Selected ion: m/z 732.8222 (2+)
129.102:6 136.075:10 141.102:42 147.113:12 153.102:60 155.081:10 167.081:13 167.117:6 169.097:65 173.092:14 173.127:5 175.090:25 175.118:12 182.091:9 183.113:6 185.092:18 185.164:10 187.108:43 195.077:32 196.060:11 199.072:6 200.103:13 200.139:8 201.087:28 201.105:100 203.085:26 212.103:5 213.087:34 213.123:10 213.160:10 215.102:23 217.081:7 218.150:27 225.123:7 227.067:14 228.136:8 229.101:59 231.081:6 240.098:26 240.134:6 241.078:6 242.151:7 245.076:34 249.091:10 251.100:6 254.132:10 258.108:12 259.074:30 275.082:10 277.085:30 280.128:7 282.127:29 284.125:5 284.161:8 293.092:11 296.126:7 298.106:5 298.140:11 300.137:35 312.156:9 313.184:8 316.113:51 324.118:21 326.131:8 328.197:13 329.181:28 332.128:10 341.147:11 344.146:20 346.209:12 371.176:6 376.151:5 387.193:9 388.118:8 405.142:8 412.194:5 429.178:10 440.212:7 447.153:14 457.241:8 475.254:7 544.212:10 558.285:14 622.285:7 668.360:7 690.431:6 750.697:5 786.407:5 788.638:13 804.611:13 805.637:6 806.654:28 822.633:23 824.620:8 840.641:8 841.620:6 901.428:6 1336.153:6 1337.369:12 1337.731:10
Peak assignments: 147.11 -> y1, 218.15 -> y2, 346.21 -> y3, 475.25 -> y4, 622.29 -> y5, 169.10 -> b2, 300.14 -> b3, 371.18 -> b4, 129.10 -> y1-H2O, 200.14 -> y2-H2O, 328.20 -> y3-H2O, 329.18 -> y3-NH3, 457.24 -> y4-H2O, 558.29 -> y5-CH4SO, 901.43 -> y8-CH4SO, 282.13 -> b3-H2O, 141.10 -> a2
ID: APMAEDVEM(ox)EQAK
Conf.: confident, 99%
PTMs: oxidation on M9
Calculated monoisotopic mass: 1463.6272 Da
Precursor mass error: +1.8 ppm
Explained intensity: 21%
Protein's organism: Mytilus galloprovincialis
Neutral mass: 1463.630 Da
Residues whose order the peaks leave open: A1-P2, E5-E8

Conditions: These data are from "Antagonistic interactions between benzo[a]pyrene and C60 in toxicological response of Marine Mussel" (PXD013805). The sample under study is from Mytilus galloprovincialis. The sample: material: digestive gland. Proteins were digested with trypsin. The peptides were measured on LTQ Orbitrap Velos.